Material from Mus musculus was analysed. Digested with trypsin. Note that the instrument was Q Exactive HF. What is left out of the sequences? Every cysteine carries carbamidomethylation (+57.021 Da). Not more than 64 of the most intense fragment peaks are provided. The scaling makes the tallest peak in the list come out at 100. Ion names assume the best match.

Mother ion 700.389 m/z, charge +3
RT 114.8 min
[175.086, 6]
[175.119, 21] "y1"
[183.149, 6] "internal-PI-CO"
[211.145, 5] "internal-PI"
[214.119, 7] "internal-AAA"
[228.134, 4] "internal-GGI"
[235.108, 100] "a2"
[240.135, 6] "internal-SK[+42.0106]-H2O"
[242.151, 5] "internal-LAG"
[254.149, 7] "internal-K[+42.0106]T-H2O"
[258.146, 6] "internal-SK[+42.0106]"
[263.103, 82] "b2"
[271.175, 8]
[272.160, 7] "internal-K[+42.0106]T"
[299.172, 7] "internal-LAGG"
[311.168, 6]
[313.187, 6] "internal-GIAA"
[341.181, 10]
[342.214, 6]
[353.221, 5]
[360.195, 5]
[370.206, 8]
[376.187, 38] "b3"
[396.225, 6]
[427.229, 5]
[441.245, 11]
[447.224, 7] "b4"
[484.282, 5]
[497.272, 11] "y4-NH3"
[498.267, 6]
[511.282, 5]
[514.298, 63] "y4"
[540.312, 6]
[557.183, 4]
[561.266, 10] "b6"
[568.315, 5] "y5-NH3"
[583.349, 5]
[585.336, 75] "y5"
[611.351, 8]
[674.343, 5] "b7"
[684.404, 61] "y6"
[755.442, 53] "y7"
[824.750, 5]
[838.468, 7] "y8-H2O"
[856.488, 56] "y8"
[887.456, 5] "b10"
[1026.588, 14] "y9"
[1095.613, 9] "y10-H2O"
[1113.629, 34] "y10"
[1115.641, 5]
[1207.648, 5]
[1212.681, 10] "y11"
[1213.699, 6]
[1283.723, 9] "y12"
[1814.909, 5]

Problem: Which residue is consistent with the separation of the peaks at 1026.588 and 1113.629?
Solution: With a residue mass of 87.032, serine (S) matches the gap of 87.041.

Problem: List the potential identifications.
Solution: DFLAGGIAAAVSK[+42.0106]TAVAPIER (99%)

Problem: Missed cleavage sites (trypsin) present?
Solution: No.